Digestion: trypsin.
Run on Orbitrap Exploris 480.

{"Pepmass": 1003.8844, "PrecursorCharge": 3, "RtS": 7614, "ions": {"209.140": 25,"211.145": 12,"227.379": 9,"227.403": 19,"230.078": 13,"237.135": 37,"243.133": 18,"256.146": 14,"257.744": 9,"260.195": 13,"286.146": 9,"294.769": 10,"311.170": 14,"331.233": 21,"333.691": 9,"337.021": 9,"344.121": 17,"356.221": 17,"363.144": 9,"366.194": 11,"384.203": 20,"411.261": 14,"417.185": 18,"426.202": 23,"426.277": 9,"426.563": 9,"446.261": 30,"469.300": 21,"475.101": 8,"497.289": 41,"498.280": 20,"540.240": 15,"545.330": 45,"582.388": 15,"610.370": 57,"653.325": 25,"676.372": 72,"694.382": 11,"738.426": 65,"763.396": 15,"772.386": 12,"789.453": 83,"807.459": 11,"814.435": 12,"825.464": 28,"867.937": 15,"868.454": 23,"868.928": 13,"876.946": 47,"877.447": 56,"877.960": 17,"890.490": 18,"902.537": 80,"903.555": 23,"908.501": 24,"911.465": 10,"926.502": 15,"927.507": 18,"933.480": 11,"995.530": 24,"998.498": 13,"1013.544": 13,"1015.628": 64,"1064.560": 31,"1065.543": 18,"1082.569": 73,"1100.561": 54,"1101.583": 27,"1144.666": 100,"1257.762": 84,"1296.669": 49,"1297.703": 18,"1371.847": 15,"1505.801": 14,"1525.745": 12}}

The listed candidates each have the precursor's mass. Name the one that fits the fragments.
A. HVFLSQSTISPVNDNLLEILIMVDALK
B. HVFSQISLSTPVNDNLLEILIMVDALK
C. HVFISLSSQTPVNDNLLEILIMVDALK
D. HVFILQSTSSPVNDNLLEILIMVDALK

D, peptide HVFILQSTSSPVNDNLLEILIMVDALK. A count of matched b and y ions gives 20 for A, 18 for B, 19 for C and 24 for D.

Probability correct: 0.99
Assignments:
a2	209.140
int(ND)	230.078
b2	237.135
int(LE)	243.133
y2	260.195
int(PVN)	311.170
y3	331.233
int(NDN)	344.121
int(LLE)	356.221
b3-H2O	366.194
b3	384.203
y4	446.261
int(LLEI)	469.300
b4	497.289
int(PVNDN)	540.240
y5	545.330
b5	610.370
int(PVNDNL)	653.325
y6	676.372
b6	738.426
b14++	763.396
y7	789.453
b7-H2O	807.459
b7	825.464
b16-H2O++	867.937
b16++	876.946
b16++ isotope	877.447
y8	902.537
b8-H2O	908.501
b8	926.502
b17++	933.480
b9-H2O	995.530
b9	1013.544
y9	1015.628
b10-H2O	1082.569
b10	1100.561
y10	1144.666
y11	1257.762
b12	1296.669
b14	1525.745